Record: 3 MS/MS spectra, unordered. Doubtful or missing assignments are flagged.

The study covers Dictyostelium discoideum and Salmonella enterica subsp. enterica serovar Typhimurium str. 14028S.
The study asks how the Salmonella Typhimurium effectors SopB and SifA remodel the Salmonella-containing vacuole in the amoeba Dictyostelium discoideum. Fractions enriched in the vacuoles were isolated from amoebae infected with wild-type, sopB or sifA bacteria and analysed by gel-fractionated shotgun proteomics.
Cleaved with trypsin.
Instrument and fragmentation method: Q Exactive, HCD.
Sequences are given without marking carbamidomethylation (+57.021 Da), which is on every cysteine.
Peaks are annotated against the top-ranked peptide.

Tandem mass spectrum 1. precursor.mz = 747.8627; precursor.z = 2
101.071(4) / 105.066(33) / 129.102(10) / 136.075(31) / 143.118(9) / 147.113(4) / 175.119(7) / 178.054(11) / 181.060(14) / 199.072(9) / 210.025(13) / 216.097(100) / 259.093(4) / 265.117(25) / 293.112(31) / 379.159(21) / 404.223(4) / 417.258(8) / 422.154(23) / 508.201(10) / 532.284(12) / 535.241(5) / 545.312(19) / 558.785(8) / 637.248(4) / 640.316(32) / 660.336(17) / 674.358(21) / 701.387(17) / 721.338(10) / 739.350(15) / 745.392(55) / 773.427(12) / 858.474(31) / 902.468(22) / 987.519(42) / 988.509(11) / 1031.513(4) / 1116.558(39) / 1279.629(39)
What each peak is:
imm Q 101.071
y1-H2O 129.102
imm Y 136.075
y1 147.113
b2-NH3 199.072
b2 216.097
internal EQ(deam) 259.093
internal YE-CO 265.117
internal YE 293.112
b3 379.159
y3 417.258
internal YEQ(deam) 422.154
b4 508.201
internal YEQ(deam)L 535.241
y4 545.312
y9²⁺ 558.785
b5 637.248
y10²⁺ 640.316
y5 674.358
precursor-NH3²⁺ 739.350
y6 745.392
y7 858.474
y8 987.519
y9 1116.558
y10 1279.629
Candidates:
- SQYEQ(deam)LAEQNRK: 0.99
Mass error: -0.1 ppm | Bond coverage: 9 of 11 | Stretches of unproven order: S1-Q2, N10-R11

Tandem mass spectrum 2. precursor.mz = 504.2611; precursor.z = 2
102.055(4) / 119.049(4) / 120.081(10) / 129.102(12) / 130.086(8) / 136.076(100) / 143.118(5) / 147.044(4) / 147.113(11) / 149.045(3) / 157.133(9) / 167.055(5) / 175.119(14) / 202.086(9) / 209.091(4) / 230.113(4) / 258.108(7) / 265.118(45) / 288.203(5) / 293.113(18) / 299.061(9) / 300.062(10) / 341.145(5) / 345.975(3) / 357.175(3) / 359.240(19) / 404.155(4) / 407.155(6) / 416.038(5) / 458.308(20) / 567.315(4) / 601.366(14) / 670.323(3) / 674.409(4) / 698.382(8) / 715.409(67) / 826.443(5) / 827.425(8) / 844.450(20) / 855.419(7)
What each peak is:
imm E 102.055
imm Y 136.076
y1 175.119
internal NE(me)-CO 230.113
internal NE(me) 258.108
a2 265.118
y2 288.203
b2 293.113
internal NE(me)V 357.175
y3 359.240
b3 407.155
y4 458.308
y5 601.366
y6-NH3 698.382
y6 715.409
y7-H2O 826.443
y7-NH3 827.425
y7 844.450
Candidates:
- YENE(me)VALR: 0.70
- YENELALR: 0.15

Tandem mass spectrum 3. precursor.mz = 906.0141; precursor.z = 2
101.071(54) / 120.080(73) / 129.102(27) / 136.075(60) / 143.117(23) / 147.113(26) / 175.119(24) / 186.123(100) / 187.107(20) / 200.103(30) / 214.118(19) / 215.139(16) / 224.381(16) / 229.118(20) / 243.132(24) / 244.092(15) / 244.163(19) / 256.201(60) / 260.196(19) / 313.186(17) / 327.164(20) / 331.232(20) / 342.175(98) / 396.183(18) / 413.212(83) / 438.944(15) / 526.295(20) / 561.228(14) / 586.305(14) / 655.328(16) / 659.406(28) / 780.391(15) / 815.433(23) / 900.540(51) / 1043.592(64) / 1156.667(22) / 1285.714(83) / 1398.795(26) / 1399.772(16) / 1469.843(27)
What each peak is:
imm Q 101.071
y1-H2O 129.102
y1 147.113
a2 186.123
internal QA 200.103
b2 214.118
internal LE-CO 215.139
internal LE 243.132
y2 260.196
internal QAL 313.186
y3 331.232
b3 342.175
b4-NH3 396.183
b4 413.212
b5 526.295
b6 655.328
y6 659.406
y8 900.540
y9 1043.592
y10 1156.667
y11 1285.714
y12 1398.795
y13 1469.843
Candidates:
- NVQALEIE(me)LQSQLALK: 0.90
Mass error: -3.5 ppm | Bond coverage: 11 of 15 | Stretches of unproven order: N1-V2, L9-Q10, S11-L13